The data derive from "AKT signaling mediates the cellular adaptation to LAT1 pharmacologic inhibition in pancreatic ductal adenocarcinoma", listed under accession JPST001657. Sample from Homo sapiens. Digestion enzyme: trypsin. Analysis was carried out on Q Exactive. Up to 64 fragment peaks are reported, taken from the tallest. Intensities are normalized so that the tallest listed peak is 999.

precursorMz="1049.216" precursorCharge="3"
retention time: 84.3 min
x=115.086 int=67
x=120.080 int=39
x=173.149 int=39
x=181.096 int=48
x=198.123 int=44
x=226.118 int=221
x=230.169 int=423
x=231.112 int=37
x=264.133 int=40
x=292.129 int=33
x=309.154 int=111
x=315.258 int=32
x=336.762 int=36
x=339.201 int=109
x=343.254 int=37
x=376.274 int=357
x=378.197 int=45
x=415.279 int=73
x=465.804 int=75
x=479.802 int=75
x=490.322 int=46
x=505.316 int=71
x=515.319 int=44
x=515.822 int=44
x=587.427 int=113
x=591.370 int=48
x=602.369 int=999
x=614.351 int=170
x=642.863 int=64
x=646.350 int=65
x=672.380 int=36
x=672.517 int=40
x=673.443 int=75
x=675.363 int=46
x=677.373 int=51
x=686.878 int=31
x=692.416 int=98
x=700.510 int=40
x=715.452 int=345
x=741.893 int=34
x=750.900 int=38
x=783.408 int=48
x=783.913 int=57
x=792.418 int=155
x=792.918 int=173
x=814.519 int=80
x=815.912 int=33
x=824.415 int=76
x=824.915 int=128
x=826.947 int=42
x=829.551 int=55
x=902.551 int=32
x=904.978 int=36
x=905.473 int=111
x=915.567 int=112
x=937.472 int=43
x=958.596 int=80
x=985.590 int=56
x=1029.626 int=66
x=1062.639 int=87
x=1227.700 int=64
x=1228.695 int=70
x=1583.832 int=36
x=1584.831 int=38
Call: (tmt)-K(tmt)IEEAM(ox)DGSET(ph)PQLFTVLPEK(tmt)
Estimated confidence: more likely than not, 80%
Close rivals: (tmt)-K(tmt)IEEAM(ox)DGS(ph)ETPQLFTVLPEK(tmt), less likely, 15%
Protein: Splicing factor 3B subunit 2 (SF3B2, Q13435)
Location: 770-790
Observed mass: 3144.626 Da
Ion assignments, taking the likeliest candidate:
y1	376.274
y2	505.316
y3	602.369
y4	715.452
y5	814.519
y6	915.567
y7	1062.639
b1	587.427
b2	700.510
b3	829.551
b3^2	415.279
b4	958.596
b4^2	479.802
b5	1029.626
b5^2	515.319
b7^2	646.350
b7-CH4SO	1227.700
b11-H3PO4^2	824.415
a2	672.517
PQ-CO internal	198.123
PQ internal	226.118
PQL internal	339.201
imm. F	120.080
intact tag	230.169
b5^2 isotope	515.822
b11-H3PO4^2 isotope	824.915
b7-CH4SO isotope	1228.695